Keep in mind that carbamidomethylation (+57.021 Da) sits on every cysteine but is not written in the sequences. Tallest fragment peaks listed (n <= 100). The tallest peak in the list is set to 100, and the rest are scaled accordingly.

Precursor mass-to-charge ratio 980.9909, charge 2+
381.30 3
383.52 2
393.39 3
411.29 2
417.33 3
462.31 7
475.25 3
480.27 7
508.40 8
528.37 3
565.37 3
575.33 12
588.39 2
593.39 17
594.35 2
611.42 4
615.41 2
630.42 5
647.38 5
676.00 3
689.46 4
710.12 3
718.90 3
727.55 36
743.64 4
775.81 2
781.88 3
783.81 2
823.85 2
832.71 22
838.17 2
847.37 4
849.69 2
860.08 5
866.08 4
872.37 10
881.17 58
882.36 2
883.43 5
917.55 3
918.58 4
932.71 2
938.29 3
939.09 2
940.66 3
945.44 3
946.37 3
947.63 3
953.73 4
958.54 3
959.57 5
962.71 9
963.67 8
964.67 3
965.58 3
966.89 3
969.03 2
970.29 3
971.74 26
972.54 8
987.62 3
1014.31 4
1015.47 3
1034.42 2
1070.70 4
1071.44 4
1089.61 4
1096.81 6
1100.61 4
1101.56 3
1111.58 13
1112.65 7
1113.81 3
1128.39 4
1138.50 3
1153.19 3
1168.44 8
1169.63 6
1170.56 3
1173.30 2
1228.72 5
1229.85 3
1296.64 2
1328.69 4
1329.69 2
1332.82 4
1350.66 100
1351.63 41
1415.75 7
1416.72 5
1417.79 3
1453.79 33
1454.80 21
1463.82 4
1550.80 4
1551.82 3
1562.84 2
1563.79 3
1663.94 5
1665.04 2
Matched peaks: y6 647.38 | y8 847.37 | y10 1138.50 | y12 1350.66 | y13 1463.82 | y14 1550.80 | y15 1663.94 | y15++ 832.71 | y16++ 881.17 | b4 411.29 | b6 611.42 | b4-H2O 393.39 | b5-H2O 480.27 | b6-H2O 593.39 | b12-H2O 1296.64 | y16-H2O++ or y16-NH3++ 872.37 | precursor-H2O++ 971.74 | b6-H2O M+1 594.35 | y12 M+1 1351.63 | y14 M+1 1551.82 | y15 M+1 1665.04
Putative IDs:
- SLPISIPDYQTVEQGGEK	strong, 90%
Modified residues: none
Precursor mass error: -6.0 ppm
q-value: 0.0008
Order not fixed by the main ion series: S1-L2, P7-D8, Y9-Q10, T11-V12, E13-K18

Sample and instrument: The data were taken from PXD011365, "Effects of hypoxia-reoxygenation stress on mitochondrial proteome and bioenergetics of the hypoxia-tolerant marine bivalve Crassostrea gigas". Biological source: Magallana gigas. Digestion protease: trypsin. Expect fragment mass errors of up to 0.5 m/z.